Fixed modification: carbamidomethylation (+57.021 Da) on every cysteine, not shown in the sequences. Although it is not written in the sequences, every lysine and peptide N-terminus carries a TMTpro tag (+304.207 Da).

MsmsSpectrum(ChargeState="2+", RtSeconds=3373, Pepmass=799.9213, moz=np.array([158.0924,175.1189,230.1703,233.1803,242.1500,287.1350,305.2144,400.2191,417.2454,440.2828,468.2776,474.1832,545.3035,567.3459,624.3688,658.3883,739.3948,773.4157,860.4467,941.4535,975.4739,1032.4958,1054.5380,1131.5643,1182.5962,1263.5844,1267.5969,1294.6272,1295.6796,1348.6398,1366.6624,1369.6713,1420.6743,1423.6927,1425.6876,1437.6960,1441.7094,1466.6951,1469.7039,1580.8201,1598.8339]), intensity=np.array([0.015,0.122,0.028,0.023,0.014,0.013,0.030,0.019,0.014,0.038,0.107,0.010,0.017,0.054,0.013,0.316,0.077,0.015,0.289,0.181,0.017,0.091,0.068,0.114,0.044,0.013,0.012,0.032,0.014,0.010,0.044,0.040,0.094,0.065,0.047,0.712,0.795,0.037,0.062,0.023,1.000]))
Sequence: YVGDSDLQLER
Probability: 99%
PTMs: only the fixed ones
Molecular formula: C63[13C]7H112N16[15N]2O24
Calculated mass: 1597.8272 Da
Precursor mass error: +0.5 ppm
Explained intensity: 56%
Bonds covered: 10 of 10
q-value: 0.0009
From protein: Tubulin beta-3 chain (Tubb3, Q4QRB4)
Species: Rattus norvegicus
Residues whose order the peaks leave open: none
Fragment ions:
| m/z | ion |
|---|---|
| 175.12 | y1 +R |
| 417.25 | y3 +LE |
| 545.30 | y4 +Q |
| 658.39 | y5 +L |
| 773.42 | y6 +D |
| 860.45 | y7 +S |
| 975.47 | y8 +D |
| 1032.50 | y9 +G |
| 1131.56 | y10 +V |
| 468.28 | b1 +Y |
| 567.35 | b2 +V |
| 624.37 | b3 +G |
| 739.39 | b4 +D |
| 941.45 | b6 +SD |
| 1054.54 | b7 +L |
| 1182.60 | b8 +Q |
| 1295.68 | b9 +L |
| 158.09 | y1-NH3 |
| 287.14 | y2-NH3 |
| 400.22 | y3-NH3 |
| 440.28 | a1 |
| 1598.83 | p |
| 305.21 | cleaved tag |

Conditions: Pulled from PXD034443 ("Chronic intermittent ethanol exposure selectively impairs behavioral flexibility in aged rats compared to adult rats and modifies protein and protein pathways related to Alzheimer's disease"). The specimen is from Rattus norvegicus. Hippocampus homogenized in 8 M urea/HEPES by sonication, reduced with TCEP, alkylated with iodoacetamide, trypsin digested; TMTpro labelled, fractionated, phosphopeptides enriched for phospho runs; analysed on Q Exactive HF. Sample conditions: material: hippocampus; time: aged (70 weeks old at start); tmt mix: ethanol gavage and water gavage rats; fraction: 14. Digested with trypsin. For these measurements the instrument was Q Exactive HF.